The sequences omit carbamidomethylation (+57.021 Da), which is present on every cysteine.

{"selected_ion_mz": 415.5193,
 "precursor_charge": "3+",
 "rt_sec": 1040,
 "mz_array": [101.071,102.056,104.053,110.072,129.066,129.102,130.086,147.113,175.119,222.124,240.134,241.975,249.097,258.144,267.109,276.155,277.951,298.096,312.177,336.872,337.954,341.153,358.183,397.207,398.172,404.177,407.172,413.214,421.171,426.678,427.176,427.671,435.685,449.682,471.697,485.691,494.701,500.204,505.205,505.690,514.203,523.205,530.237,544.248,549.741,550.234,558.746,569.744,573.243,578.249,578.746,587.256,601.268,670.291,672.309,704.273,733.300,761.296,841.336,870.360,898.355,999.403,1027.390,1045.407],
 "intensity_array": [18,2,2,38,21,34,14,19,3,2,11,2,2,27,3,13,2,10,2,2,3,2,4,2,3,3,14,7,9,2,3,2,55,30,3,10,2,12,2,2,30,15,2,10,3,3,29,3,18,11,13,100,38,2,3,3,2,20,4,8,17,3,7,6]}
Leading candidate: AGGSRQDCHEK (secure)
Modifications: only the fixed ones
Formula: C47H77N19O19S
Calculated mass: 1243.5364 Da
Precursor error: -0.3 ppm
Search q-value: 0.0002
Source protein: Adenylosuccinate lyase (ADSL, P30566)
Organism: Homo sapiens
Neutral mass: 1243.536 Da
Fragment matches: 101.071 a2 | 102.056 Imm-E | 110.072 Imm-H | 129.066 b2 | 129.102 y1-H2O | 130.086 y1-NH3 | 147.113 y1 | 249.097 HE-H2O internal | 258.144 y2-H2O | 267.109 HE internal | 276.155 y2 | 298.096 CH internal | 358.183 GGSR internal | 413.214 y3 | 530.237 y8++ | 549.741 y9-H2O++ | 550.234 y9-NH3++ | 558.746 y9++ | 573.243 y4 | 578.249 y10-H2O++ | 578.746 y10-NH3++ | 587.256 y10++ | 672.309 b7

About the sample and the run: Sample organism: Homo sapiens. The sample: run type: fraction series; material: kidney cortex biopsy, pooled; fraction: gel slice 13. Digest: trypsin. Source instrument: Q Exactive HF.